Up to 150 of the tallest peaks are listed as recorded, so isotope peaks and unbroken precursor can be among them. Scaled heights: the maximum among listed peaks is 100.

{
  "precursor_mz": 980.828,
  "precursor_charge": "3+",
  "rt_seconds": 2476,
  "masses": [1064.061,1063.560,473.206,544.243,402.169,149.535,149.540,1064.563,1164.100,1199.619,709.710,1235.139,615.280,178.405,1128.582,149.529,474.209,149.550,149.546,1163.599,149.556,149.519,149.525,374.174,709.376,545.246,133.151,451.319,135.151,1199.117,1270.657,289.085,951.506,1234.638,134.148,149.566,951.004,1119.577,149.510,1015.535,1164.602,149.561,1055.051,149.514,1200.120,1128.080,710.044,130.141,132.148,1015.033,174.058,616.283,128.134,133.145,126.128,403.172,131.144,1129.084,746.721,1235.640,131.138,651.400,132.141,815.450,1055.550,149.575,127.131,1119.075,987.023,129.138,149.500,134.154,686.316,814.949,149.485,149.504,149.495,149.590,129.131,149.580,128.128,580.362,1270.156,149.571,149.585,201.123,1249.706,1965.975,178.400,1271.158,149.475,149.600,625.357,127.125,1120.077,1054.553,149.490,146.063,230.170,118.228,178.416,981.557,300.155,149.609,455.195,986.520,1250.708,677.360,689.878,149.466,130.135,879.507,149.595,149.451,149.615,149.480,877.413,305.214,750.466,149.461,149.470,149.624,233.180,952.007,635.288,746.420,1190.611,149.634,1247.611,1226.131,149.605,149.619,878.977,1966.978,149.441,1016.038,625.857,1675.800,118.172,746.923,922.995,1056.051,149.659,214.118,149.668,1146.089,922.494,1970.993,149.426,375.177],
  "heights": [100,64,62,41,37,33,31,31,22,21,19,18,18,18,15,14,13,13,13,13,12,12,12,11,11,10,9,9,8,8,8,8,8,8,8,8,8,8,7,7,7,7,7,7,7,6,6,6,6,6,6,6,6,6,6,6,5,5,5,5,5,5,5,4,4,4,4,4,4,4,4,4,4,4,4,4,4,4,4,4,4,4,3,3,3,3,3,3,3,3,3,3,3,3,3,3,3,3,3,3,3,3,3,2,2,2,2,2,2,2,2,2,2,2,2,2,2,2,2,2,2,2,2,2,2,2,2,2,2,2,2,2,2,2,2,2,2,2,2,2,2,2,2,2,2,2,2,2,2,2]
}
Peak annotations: y1 (451.32); y2 (580.36); y3 (651.40); y4 (750.47); y5 (879.51); y8 (1249.71); y8^2 (625.36); y9^2 (689.88); y10^2 (746.42); y11^2 (814.95); y12^2 (878.98); y13^2 (922.49); y14^2 (951.00); y15^2 (986.52); y16^2 (1015.03); y17^2 (1063.56); y18^2 (1128.08); y19^2 (1163.60); y20^2 (1199.12); y21^2 (1234.64); y22^2 (1270.16); b1 (174.06); b2 (289.09); b3 (402.17); b4 (473.21); b5 (544.24); b6 (615.28); b7 (686.32); y17-H2O^2 (1054.55); y17-NH3^2 (1055.05); y18-H2O^2 (1119.08); y18-NH3^2 (1119.58); y20-NH3^2 (1190.61); y21-NH3^2 (1226.13); b4-H2O (455.20); a1 (146.06); a3 (374.17); int(AAA) (214.12); int(DLA) (300.16); cleaved tag (305.21); reporter ion (126.13); reporter ion (127.13); reporter ion (127.13); reporter ion (128.13); reporter ion (128.13); reporter ion (129.13); reporter ion (129.14); reporter ion (130.14); reporter ion (130.14); reporter ion (131.14); reporter ion (131.14); reporter ion (132.14); reporter ion (132.15); reporter ion (133.15); reporter ion (133.15); reporter ion (134.15); reporter ion (134.15); reporter ion (135.15); a3 M+1 (375.18); b3 M+1 (403.17); b4 M+1 (474.21); b5 M+1 (545.25); b6 M+1 (616.28); y8^2 M+1 (625.86); y10^2 M+1 (746.92); y11^2 M+1 (815.45); y13^2 M+1 (923.00); y14^2 M+1 (951.51); y14^2 M+2 (952.01); y15^2 M+1 (987.02); y16^2 M+1 (1015.54); y16^2 M+2 (1016.04); y17-NH3^2 M+1 (1055.55); y17-NH3^2 M+2 (1056.05); y17^2 M+1 (1064.06); y17^2 M+2 (1064.56); y18-NH3^2 M+1 (1120.08); y18^2 M+1 (1128.58); y18^2 M+2 (1129.08); y19^2 M+1 (1164.10); y19^2 M+2 (1164.60); y20^2 M+1 (1199.62); y20^2 M+2 (1200.12); y21^2 M+1 (1235.14); y21^2 M+2 (1235.64); y8 M+1 (1250.71); y22^2 M+1 (1270.66); y22^2 M+2 (1271.16)
Interpretation: (ac)-MDLAAAAEPGAGSQHLEVRDEVAEK(tmtpro)
Certainty: 0.99
Modifications: acetylation on the N-terminus and a TMTpro tag on K25 | Molecular formula: C118[13C]7H203N33[15N]2O44S | Calculated mass: 2939.4619 Da | Explained intensity: 70% | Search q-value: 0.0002 | Source protein: DNA replication licensing factor MCM6 (MCM6, Q14566) | Organism: Homo sapiens | Measured neutral mass: 2939.462 Da | Stretches of unproven order: V18-D20

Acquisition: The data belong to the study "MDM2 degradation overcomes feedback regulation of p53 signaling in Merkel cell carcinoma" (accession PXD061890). The biological material was derived from Homo sapiens. Peptides were produced with trypsin as the protease. Recorded with HCD fragmentation (instrument: Orbitrap Fusion Lumos).